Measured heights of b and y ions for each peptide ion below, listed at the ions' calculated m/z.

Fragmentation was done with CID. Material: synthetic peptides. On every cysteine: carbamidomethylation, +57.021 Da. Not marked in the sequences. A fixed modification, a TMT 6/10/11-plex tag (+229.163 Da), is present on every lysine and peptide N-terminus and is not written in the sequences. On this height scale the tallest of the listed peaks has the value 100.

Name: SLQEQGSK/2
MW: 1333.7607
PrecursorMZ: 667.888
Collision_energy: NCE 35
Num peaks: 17
317.2022 40 b1
376.2757 64 y1
389.2188 2 y5^2+
430.2863 69 b2
453.2481 10 y6^2+
463.3078 22 y2
509.7902 9 y7^2+
520.3292 91 y3
558.3448 91 b3
648.3878 100 y4
687.3875 88 b4
777.4304 64 y5
815.4460 72 b5
872.4675 17 b6
905.4890 84 y6
959.4995 35 b7
1018.5731 55 y7

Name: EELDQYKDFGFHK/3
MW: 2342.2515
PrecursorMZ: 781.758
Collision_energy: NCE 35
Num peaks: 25
359.2128 12 b1
376.2757 67 y1
432.7501 4 y5^2+
488.2554 12 b2
490.2636 4 y6^2+
513.3347 12 y2
601.3395 8 b3
660.4031 12 y3
668.8925 17 y7^2+
682.8768 17 b7^2+
716.3664 67 b4
717.4245 83 y4
740.3902 100 b8^2+
750.4242 67 y8^2+
813.9244 12 b9^2+
814.4535 62 y9^2+
842.4351 8 b10^2+
864.4929 38 y5
871.9670 8 y10^2+
915.9694 17 b11^2+
928.5090 17 y11^2+
979.5199 8 y6
984.4988 46 b12^2+
993.0303 25 y12^2+
1479.7732 4 b8

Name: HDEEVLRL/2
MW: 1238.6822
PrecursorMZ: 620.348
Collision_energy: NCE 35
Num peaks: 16
288.2030 4 y2
367.2291 14 b1
370.6743 11 b4^2+
401.2871 3 y3
420.2085 18 b5^2+
476.7505 5 b6^2+
482.2561 100 b2
500.3555 36 y4
554.8011 96 b7^2+
611.2986 98 b3
629.3981 19 y5
740.3412 49 b4
758.4407 90 y6
839.4097 31 b5
873.4677 31 y7
952.4937 18 b6

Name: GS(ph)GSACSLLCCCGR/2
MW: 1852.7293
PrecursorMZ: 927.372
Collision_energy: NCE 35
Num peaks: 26
287.1917 7 b1
392.1711 6 y3
454.1900 19 b2
511.2115 3 b3
552.2017 16 y4
593.2352 3 y9^2+
598.2435 7 b4
669.2806 7 b5
672.2698 1 y11^2+
712.2324 48 y5
784.2797 6 y13^2+
825.3164 48 y6
829.3113 38 b6
938.4005 19 y7
1025.4325 36 y8
1029.4274 5 b8
1142.5115 32 b9
1185.4631 37 y9
1256.5002 34 y10
1302.5421 9 b10
1343.5323 10 y11
1400.5538 100 y12
1462.5728 4 b11
1567.5521 2 y13
1622.6034 2 b12
1679.6249 7 b13